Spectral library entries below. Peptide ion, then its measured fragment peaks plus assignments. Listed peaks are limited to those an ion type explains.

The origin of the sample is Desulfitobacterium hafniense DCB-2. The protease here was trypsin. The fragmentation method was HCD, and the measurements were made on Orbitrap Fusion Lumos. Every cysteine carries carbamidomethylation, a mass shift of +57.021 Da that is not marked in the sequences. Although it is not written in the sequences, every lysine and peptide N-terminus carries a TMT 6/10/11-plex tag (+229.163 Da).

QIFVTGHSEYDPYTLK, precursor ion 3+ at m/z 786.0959
BEGIN PEAKS
850.527 : 1000 y5+
110.072 : 822 immonium H
875.522 : 722 b6+
618.384 : 696 b3+
376.278 : 490 y1+
471.315 : 487 b2+
717.453 : 471 b4+
230.171 : 455 intact tag
818.501 : 403 b5+
358.231 : 386 b1+
590.410 : 344 y3+
489.362 : 304 y2+
550.311 : 193 b8++
541.306 : 184 b8-H2O++
857.512 : 184 b6-H2O+
753.474 : 183 y4+
506.795 : 140 b7++
605.827 : 137 b9-H2O++
167.093 : 130 int. GH-CO
233.129 : 120 int. PY-CO
965.554 : 120 y6+
330.235 : 108 a1+
136.076 : 102 immonium Y
195.088 : 100 int. GH
120.081 : 90 immonium F
753.877 : 86 b11++
362.172 : 82 int. PYT
225.099 : 81 int. HS
443.320 : 81 a2+
261.124 : 80 int. PY
614.832 : 79 b9++
689.458 : 65 a4+
832.513 : 63 y5-H2O+
744.873 : 61 b11-H2O++
217.083 : 61 int. SE
800.490 : 60 b5-H2O+
1128.618 : 60 y7+
344.162 : 52 int. PYT-H2O
282.121 : 48 int. GHS
264.110 : 46 int. GHS-H2O
189.088 : 40 int. SE-CO
207.089 : 39 int. HS-H2O
383.169 : 37 int. TGHS
END PEAKS
P(correct): 0.99

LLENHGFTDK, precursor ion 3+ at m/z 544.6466
BEGIN PEAKS
110.072 : 1000 immonium H
699.431 : 716 b4+
376.280 : 640 y1+
230.172 : 557 intact tag
585.387 : 416 b3+
592.357 : 387 y3+
796.448 : 342 y5+
343.258 : 300 b1+
447.261 : 289 b6++
418.750 : 277 b5++
410.237 : 265 b5-NH3++
491.308 : 240 y2+
456.344 : 231 b2+
739.426 : 206 y4+
671.436 : 119 a4+
315.263 : 108 a1+
438.748 : 108 b6-NH3++
195.089 : 108 int. HG
557.392 : 65 a3+
120.082 : 55 immonium F
467.258 : 55 y6++
539.308 : 52 precursor-NH3+++ 13C
252.112 : 52 int. NH
224.116 : 46 int. NH-CO
538.978 : 35 precursor-NH3+++
428.348 : 34 a2+
409.744 : 34 b5-H2O++
167.094 : 31 int. HG-CO
438.255 : 25 b6-H2O++
778.438 : 23 y5-H2O+
574.346 : 21 y3-H2O+
309.134 : 21 int. NHG
808.497 : 18 a5+
681.421 : 18 b4-H2O+
836.492 : 18 b5+
342.160 : 17 int. HGF
END PEAKS
P(correct): 0.99

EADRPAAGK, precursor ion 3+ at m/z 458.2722
BEGIN PEAKS
672.431 : 1000 y5+
504.339 : 953 y3+
545.282 : 902 b3+
684.358 : 883 b4-NH3+
433.301 : 876 y2+
230.172 : 802 intact tag
575.377 : 546 y4+
351.196 : 528 b4++
414.770 : 523 y6++
359.216 : 336 b1+
430.254 : 311 b2+
507.803 : 268 y8++
391.209 : 232 b5-NH3++
376.279 : 189 y1+
331.221 : 142 a1+
169.098 : 140 int. PA
141.103 : 140 int. PA-CO
336.719 : 123 y5++
112.088 : 116 immonium R-NH3
852.449 : 113 b6-NH3+
406.257 : 98 y6-NH3++
402.259 : 71 a2+
240.136 : 61 int. PAA
END PEAKS
P(correct): 0.99